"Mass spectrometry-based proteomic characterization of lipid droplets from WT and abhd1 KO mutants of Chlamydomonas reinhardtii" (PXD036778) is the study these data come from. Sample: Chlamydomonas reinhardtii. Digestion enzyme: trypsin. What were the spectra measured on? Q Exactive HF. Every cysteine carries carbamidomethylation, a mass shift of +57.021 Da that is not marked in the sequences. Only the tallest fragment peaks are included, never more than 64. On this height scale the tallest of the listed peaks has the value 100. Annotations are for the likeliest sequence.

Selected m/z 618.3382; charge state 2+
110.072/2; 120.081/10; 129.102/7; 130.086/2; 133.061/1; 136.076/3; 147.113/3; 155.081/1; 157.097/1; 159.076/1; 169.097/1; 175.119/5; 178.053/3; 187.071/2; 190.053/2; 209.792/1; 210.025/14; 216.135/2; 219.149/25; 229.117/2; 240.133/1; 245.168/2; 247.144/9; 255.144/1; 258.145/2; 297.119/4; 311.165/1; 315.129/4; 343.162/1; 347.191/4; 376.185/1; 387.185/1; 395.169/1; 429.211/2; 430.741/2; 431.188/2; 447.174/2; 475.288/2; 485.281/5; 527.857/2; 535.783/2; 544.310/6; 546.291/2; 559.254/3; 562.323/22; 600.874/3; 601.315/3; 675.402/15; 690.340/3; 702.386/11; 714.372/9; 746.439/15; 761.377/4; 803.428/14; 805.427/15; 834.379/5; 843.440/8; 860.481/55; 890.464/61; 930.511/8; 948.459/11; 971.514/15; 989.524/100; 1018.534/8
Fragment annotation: y1 at 147.113, y3 at 347.191, y4 at 475.288, y5 at 562.323, y6 at 675.402, y7 at 746.439, y8 at 860.481, y8++ at 430.741, y9 at 989.524, b2 at 247.144, b3 at 376.185, b7 at 761.377, y1-H2O at 129.102, y1-NH3 at 130.086, y2-H2O at 258.145, y5-H2O at 544.310, y9-H2O at 971.514, a2 at 219.149, int(SK) at 216.135, int(VE) at 229.117, int(ENA-H2O) at 297.119, int(ENA) at 315.129, int(VEN) at 343.162, Imm-F at 120.081
Possible peptides:
* FVENALSKAEK (confidence 0.90)
PTMs: none | Source protein: FAD-binding domain-containing protein (CHLRE_16g690431v5, A8JAG1) | Taxon: Chlamydomonas reinhardtii | Precursor neutral mass: 1234.662 Da | Residues the ladder does not order: F1-V2, A9-E10